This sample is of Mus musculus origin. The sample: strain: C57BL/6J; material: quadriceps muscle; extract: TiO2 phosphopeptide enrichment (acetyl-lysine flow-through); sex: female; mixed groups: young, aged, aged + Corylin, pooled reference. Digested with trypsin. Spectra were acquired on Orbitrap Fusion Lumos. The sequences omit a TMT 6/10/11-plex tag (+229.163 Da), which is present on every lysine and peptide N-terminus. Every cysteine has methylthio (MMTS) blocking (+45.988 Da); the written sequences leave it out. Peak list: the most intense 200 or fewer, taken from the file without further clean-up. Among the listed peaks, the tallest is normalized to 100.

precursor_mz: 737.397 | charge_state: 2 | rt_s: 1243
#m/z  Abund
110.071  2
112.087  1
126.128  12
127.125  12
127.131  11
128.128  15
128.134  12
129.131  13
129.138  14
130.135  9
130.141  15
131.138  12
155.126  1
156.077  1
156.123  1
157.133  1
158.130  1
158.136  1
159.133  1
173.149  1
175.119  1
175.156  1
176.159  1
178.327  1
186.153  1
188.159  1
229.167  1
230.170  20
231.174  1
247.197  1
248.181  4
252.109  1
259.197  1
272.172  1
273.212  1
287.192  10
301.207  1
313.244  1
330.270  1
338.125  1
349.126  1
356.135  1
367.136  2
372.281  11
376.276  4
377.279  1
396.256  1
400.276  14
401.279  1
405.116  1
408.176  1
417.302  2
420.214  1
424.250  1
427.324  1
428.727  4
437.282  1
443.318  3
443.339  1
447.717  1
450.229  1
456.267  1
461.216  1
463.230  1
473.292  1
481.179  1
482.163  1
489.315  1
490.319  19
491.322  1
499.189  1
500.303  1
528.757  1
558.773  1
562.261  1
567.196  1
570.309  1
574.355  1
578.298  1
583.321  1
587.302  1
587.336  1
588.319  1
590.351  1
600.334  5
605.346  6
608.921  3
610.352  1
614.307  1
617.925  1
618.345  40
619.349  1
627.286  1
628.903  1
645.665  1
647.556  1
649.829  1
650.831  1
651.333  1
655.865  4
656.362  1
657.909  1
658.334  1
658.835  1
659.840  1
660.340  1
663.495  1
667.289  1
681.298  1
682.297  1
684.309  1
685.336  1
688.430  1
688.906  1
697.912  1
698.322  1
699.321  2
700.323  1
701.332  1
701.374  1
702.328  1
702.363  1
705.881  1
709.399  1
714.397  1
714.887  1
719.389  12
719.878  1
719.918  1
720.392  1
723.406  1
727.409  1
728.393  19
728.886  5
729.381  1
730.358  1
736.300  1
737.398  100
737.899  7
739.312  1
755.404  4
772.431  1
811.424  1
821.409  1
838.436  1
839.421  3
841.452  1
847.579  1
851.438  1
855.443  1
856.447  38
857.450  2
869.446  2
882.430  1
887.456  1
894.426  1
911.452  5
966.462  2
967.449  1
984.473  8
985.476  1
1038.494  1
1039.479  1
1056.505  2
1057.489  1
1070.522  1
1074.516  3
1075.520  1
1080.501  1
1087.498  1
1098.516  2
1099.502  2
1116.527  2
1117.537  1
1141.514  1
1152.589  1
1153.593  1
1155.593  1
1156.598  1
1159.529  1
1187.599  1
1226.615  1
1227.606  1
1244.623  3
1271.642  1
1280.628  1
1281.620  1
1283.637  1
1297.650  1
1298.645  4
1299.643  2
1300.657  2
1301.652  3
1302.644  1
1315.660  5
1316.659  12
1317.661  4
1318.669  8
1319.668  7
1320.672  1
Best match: GIW[Dioxidation]HNDNK, probability 90%
Modifications: dioxidation on W3; Elemental formula: C59[13C]8H102N16[15N]2O19; Explained intensity: 77%; Backbone bonds with an ion: 7 of 7; Observed mass: 1472.779 Da; Order taken from the database: none
Assigned peaks: {"737.398": "precursor 2+", "618.345": "b3", "856.447": "y5", "230.170": "whole tag", "490.319": "y2", "728.393": "precursor-H2O 2+", "128.128": "tag reporter", "130.141": "tag reporter", "400.276": "b2", "129.138": "tag reporter", "129.131": "tag reporter", "127.125": "tag reporter", "128.134": "tag reporter", "131.138": "tag reporter", "719.389": "y4", "126.128": "tag reporter", "372.281": "a2", "127.131": "tag reporter", "287.192": "b1", "130.135": "tag reporter", "984.473": "b6", "737.899": "precursor 2+ M+1", "605.346": "y3", "600.334": "b3-H2O", "728.886": "precursor-NH3 2+", "428.727": "y5 2+", "376.276": "y1", "755.404": "b4", "1074.516": "y6", "839.421": "y5-NH3", "1098.516": "b7", "110.071": "imm H", "857.450": "y5 M+1", "869.446": "b5", "966.462": "b6-H2O", "1056.505": "y6-H2O", "367.136": "int(HND)", "702.363": "y4-NH3", "619.349": "b3 M+1", "727.409": "a4", "473.292": "y2-NH3", "259.197": "a1", "252.109": "int(HN)", "838.436": "y5-H2O", "481.179": "int(HNDN)", "588.319": "y3-NH3", "420.214": "y5-NH3 2+", "985.476": "b6 M+1", "841.452": "a5", "1187.599": "y7", "1057.489": "y6-NH3", "1070.522": "a7", "528.757": "y6-H2O 2+", "587.336": "y3-H2O", "231.174": "whole tag M+1", "967.449": "b6-NH3", "1080.501": "b7-H2O", "491.322": "y2 M+1", "851.438": "b5-H2O", "356.135": "int(W[Dioxidation]H)", "701.374": "y4-H2O", "590.351": "a3", "720.392": "y4 M+1", "401.279": "b2 M+1", "377.279": "y1 M+1", "1075.520": "y6 M+1"}